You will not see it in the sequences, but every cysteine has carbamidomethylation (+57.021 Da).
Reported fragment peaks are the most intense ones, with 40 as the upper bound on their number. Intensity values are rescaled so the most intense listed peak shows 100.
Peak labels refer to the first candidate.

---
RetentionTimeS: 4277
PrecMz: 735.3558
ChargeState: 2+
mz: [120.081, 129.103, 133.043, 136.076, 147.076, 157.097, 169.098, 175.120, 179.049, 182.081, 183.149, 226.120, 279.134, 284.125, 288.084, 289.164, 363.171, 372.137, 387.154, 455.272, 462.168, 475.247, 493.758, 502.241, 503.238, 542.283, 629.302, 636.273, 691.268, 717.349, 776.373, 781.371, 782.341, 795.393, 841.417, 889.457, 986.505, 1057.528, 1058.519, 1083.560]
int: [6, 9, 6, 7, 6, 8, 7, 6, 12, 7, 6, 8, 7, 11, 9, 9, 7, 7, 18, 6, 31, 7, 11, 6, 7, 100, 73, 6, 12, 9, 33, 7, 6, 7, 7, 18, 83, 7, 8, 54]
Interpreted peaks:
175.120 y1 +R
289.164 y2 +N
629.302 y5 +PNE
776.373 y6 +F
889.457 y7 +L
986.505 y8 +P
493.758 y8²⁺
1083.560 y9 +P
542.283 y9²⁺
157.097 b2 +VG
387.154 b4 +DD
841.417 b8
129.103 a2
288.084 int GDD
120.081 F immonium
Assignment: VGDDPPLFPNENR (99%)
Theoretical neutral mass: 1468.6947 Da
Share of listed intensity explained: 68%
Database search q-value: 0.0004
Organism: Danio rerio
Precursor neutral mass: 1468.697 Da

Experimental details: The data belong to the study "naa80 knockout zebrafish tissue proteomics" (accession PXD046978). Source organism: Danio rerio. Sample details: material: gut; genotype: wild type. Protease used: trypsin. The peptide ions were fragmented by HCD; the mass spectrometer was Orbitrap Exploris 480.